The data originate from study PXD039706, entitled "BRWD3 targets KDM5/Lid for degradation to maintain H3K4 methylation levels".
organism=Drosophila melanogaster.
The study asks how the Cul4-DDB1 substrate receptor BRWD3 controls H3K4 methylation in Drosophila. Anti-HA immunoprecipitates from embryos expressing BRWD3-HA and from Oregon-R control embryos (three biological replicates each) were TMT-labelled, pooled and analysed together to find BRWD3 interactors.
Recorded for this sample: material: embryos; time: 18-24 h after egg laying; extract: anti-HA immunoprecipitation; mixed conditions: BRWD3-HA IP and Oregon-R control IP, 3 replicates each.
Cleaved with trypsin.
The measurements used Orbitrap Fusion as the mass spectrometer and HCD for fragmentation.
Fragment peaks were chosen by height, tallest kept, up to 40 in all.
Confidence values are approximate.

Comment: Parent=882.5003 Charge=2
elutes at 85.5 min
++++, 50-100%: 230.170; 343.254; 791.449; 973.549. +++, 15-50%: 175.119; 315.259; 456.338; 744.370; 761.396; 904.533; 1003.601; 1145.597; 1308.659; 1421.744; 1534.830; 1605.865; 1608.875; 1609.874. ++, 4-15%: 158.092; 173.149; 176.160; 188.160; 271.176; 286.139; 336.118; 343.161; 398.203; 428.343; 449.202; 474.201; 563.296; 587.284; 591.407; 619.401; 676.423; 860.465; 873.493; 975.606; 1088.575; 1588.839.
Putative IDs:
1. [TMT6plex]-LLYGDLVPTSGMIR 0.99
PTMs: a TMT 6/10/11-plex tag on the N-terminus
Elemental formula: C77[13C]4H135N18[15N]O22S
Precursor mass error: +0.3 ppm
Explained intensity: 87%
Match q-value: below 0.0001
Assigned peaks:
mz,ion
230.17,cleaved tag
791.45,b5
343.25,b1
973.55,y9
904.53,b6
1308.66,y12
1421.74,y13
175.12,y1
1003.60,b7
456.34,b2
315.26,a1
761.40,y7
1145.60,y11
744.37,y7-NH3
619.40,b3
860.47,y8
474.20,PTSGM internal
1088.58,y10
271.18,y2-NH3
428.34,a2
587.28,PTSGMI internal
343.16,PTSG internal
449.20,LYGD internal
591.41,a3
336.12,YGD internal
158.09,y1-NH3
563.30,y5
676.42,b4
873.49,p-H2O 2+
975.61,a7
286.14,GDL internal